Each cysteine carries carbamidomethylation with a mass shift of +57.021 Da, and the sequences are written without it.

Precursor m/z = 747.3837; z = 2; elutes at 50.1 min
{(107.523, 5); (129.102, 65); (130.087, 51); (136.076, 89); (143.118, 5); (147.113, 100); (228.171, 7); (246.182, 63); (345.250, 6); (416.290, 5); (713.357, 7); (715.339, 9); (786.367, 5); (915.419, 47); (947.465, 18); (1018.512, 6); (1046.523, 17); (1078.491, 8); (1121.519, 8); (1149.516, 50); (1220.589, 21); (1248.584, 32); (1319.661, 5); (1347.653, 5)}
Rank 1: SDIRQDAEYAVVK (confidence 99%)
Modifications: none; Formula: C64H104N18O23; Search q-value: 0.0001; Order not fixed by the main ion series: S1-D6
Labelled peaks: 129.102 (y1-H2O); 130.087 (y1-NH3); 136.076 (imm Y); 147.113 (y1); 228.171 (y2-H2O); 246.182 (y2); 345.250 (y3); 416.290 (y4); 715.339 (b6); 786.367 (b7); 915.419 (b8); 1078.491 (b9); 1121.519 (a10); 1149.516 (b10); 1220.589 (a11); 1248.584 (b11); 1319.661 (a12); 1347.653 (b12)

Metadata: Sampled organism(s): Microbacterium sp. LEw-1055. Shotgun proteomics of the bacterium Microbacterium lemovicicum Viu22 exposed to 10 µM uranyl nitrate versus an untreated control, sampled at 30 min, 4 h and 24 h. Proteins were identified against a database derived from the strain's complete genome. Sample details: strain: Viu22. Enzyme used for proteolysis: trypsin. Acquired on Q Exactive HF.